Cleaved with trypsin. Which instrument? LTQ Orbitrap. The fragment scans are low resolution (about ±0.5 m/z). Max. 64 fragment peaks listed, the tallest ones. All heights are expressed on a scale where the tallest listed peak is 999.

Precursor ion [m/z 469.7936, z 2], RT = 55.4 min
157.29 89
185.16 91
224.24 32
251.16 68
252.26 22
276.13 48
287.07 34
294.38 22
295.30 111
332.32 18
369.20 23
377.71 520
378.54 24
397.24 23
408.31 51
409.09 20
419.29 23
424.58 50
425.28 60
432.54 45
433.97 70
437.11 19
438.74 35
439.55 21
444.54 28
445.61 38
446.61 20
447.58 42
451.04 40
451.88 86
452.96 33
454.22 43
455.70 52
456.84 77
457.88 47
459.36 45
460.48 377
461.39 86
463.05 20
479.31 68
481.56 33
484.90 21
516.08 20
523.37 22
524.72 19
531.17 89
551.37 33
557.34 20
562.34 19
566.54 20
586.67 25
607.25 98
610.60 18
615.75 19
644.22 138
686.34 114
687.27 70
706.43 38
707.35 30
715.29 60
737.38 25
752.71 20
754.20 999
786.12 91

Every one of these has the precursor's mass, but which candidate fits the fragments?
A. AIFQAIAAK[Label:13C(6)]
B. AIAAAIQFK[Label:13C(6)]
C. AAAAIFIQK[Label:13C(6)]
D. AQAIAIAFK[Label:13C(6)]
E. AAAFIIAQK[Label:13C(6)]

AIFQAIAAK[Label:13C(6)], candidate A.

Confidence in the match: 0.99
Fragment assignments: 185.16 b(2) | 224.24 y(2) | 295.30 y(3) | 377.71 y(7)(2+) | 408.31 y(4) | 460.48 precursor-18(2+) | 479.31 y(5) | 531.17 b(5) | 607.25 y(6) | 644.22 b(6) | 715.29 b(7) | 737.38 y(7)-17 | 754.20 y(7) | 786.12 b(8)